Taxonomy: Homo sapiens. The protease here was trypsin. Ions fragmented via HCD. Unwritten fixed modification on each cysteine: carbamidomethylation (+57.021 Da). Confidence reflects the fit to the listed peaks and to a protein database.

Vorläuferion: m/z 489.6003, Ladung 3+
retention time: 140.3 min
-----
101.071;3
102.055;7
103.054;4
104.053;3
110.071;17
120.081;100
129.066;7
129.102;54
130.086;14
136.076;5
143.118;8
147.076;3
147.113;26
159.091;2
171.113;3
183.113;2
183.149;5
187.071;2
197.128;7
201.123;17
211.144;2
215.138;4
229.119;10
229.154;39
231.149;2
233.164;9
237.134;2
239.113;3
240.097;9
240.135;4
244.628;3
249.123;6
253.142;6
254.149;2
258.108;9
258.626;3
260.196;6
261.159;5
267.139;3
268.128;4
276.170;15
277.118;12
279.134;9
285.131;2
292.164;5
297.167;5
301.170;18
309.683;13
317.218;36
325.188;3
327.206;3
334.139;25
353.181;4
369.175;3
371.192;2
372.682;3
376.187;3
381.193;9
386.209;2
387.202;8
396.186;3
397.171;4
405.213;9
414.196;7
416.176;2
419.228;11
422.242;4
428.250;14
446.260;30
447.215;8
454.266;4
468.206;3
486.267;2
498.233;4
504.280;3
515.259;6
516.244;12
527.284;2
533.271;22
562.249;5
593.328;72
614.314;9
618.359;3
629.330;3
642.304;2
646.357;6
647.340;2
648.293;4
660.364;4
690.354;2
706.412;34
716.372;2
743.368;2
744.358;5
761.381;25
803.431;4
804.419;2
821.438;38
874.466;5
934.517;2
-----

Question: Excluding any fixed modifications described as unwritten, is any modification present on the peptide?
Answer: Modifications to report: none.

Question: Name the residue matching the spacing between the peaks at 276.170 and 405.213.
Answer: Subtraction gives 129.043, which matches the residue mass of glutamate (E) (129.043).

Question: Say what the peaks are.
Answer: 101.071 -> Imm-Q, 102.055 -> Imm-E, 120.081 -> Imm-F, 129.102 -> y1-18, 130.086 -> y1-17, 143.118 -> int GI-28, 147.113 -> y1, 171.113 -> int GI, 187.071 -> int EG, 201.123 -> int ID-28, 229.119 -> int ID, 233.164 -> int IF-28, 240.097 -> int EQ-18, 249.123 -> int FE-28, 258.108 -> int EQ, 258.626 -> b4-17^2, 260.196 -> y2, 261.159 -> int IF, 267.139 -> b4^2, 276.170 -> b2, 277.118 -> int FE, 297.167 -> y5^2, 317.218 -> y3, 334.139 -> int FEG, 353.181 -> int EQI-18, 371.192 -> int EQI, 372.682 -> b6-17^2, 376.187 -> int DIF, 381.193 -> b6^2, 387.202 -> b3-18, 405.213 -> b3, 428.250 -> y4-18, 446.260 -> y4, 515.259 -> b4-18, 516.244 -> b4-17, 533.271 -> b4, 593.328 -> y5, 618.359 -> a5, 629.330 -> b5-17, 646.357 -> b5, 660.364 -> y11^2, 706.412 -> y6, 743.368 -> b6-18, 744.358 -> b6-17, 761.381 -> b6, 803.431 -> y7-18, 804.419 -> y7-17, 821.438 -> y7, 874.466 -> b7, 934.517 -> y8

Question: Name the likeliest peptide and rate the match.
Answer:
- FKEQIDIFEGIK, firm

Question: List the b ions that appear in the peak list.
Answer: b2, b3, b4, b5, b6 and b7.

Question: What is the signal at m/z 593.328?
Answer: That's y5 at m/z 593.328, in other words the last 5 residues (FEGIK), charge 1+.